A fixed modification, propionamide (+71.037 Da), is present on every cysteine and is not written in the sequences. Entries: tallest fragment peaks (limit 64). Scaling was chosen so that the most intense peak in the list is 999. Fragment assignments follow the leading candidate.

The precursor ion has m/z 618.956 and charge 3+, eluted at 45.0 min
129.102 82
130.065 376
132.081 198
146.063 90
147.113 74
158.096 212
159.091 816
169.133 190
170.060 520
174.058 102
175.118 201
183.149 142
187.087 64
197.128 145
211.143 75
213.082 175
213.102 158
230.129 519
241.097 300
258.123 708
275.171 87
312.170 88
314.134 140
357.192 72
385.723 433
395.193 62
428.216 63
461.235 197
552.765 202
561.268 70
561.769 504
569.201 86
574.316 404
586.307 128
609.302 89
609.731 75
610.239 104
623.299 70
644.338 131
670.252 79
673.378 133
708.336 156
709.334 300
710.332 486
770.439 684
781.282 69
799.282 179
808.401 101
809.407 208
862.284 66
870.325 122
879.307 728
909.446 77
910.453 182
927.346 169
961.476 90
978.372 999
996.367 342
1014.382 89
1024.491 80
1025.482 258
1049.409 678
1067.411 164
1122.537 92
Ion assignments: y1 +K at 147.113, y2 +Q at 275.171, y4 +GE at 461.235, y5 +L at 574.316, y6 +V at 673.378, y7 +P at 770.439, y7 2+ at 385.723, y16 3+ at 561.268, b1 +[Acetyl]-M at 174.058, b4 +EEH at 569.201, b5 +T at 670.252, b6 +E at 799.282, b7 +A at 870.325, b8 +G at 927.346, b9 +S at 1014.382, y1-H2O at 129.102, b6-H2O at 781.282, b9-H2O at 996.367, b10-H2O at 1067.411, a1 at 146.063, internal-LGEQ at 428.216
Ranked matches:
  [Acetyl]-MEEHTEAGSAPVLGEQK - high, 99%
Modifications: acetylation on the N-terminus
Share of listed intensity explained: 25%
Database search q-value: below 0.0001
Species: Bos taurus
Neutral mass: 1853.846 Da

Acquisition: This sample is of Bos taurus origin. The protein sample was treated with trypsin for digestion. Measurements were performed with Q Exactive HF as the instrument.